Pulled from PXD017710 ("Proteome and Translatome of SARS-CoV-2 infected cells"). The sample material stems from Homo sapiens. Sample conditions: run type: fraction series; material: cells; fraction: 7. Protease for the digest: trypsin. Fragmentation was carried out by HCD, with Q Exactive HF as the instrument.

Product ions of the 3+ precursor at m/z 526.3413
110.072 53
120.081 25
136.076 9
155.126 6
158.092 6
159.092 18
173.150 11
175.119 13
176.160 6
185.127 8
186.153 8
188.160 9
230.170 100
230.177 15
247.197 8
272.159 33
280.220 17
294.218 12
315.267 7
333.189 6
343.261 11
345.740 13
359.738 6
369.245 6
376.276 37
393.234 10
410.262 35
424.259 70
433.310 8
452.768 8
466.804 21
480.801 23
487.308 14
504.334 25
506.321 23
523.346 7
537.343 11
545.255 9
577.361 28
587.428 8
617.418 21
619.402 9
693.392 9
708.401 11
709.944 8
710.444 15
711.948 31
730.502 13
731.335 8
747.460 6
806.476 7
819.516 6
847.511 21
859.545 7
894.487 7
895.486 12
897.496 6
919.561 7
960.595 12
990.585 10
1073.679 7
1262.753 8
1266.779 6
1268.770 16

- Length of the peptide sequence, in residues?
  The peptide is 7 residues long.

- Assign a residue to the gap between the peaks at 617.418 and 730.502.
  They sit 113.084 apart, and that matches leucine or isoleucine (L/I) (residue mass 113.084).

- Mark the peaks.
  - y1 +K(tmt), 376.276
- y2 +Q, 504.334
- y3 +L, 617.418
- y4 +L, 730.502
- y5 +E, 859.545
- y6 +M, 990.585
- b1 +(tmt)-K(tmt), 587.428
- b1²⁺, 294.218
- b2²⁺ +M, 359.738
- b3 +E, 847.511
- b3²⁺, 424.259
- b4 +L, 960.595
- b4²⁺, 480.801
- b5 +L, 1073.679
- b5²⁺, 537.343
- y2-NH3, 487.308
- a3, 819.516
- whole tag, 230.170

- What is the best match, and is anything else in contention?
  (tmt)-K(tmt)MELLQK(tmt)
Assignment confidence: 99%

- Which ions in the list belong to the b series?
  b1, b2, b3, b4 and b5.